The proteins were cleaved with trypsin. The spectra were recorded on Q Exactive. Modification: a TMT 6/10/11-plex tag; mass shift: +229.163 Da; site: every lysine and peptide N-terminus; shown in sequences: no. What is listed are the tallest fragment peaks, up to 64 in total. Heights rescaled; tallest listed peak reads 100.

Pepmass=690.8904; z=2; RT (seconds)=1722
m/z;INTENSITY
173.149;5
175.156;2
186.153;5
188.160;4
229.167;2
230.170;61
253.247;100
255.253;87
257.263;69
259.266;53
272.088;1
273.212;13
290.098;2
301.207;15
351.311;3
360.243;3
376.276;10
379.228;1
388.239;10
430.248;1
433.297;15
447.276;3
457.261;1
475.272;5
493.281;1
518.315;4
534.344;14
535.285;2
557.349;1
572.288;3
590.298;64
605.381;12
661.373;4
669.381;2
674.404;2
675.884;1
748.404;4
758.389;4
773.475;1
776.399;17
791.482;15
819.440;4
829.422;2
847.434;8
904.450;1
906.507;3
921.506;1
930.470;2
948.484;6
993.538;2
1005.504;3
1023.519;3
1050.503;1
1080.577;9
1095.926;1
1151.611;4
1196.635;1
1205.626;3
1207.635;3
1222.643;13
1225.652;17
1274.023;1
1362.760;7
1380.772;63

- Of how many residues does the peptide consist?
  Peptide length = 10 residues.

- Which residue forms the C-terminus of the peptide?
  K (lysine).

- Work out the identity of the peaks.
  376.276 y(1) +K; 433.297 y(2) +G; 534.344 y(3) +T; 605.381 y(4) +A; 791.482 y(6) +VS; 906.507 y(7) +D; 993.538 y(8) +S; 1080.577 y(9) +S; 301.207 b(1) +A; 388.239 b(2) +S; 475.272 b(3) +S; 590.298 b(4) +D; 776.399 b(6) +VS; 847.434 b(7) +A; 948.484 b(8) +T; 1005.504 b(9) +G; 674.404 y(5)-H2O; 773.475 y(6)-H2O; 457.261 b(3)-H2O; 572.288 b(4)-H2O; 758.389 b(6)-H2O; 829.422 b(7)-H2O; 930.470 b(8)-H2O; 273.212 a(1); 360.243 a(2); 447.276 a(3); 748.404 a(6); 819.440 a(7); 1380.772 parent; 272.088 internal-SSD-H2O; 290.098 internal-SSD; 230.170 tag ion

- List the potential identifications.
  {"ASSDVSATGK": "very high, 99%"}

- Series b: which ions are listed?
  b1, b2, b3, b4, b6, b7, b8 and b9.

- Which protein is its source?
  Outer envelope pore protein 16-2, chloroplastic (KIW84_014402, A0A9D5GZ63, Pisum sativum), residues 97 to 106; it is shared, with other genes numbering 1.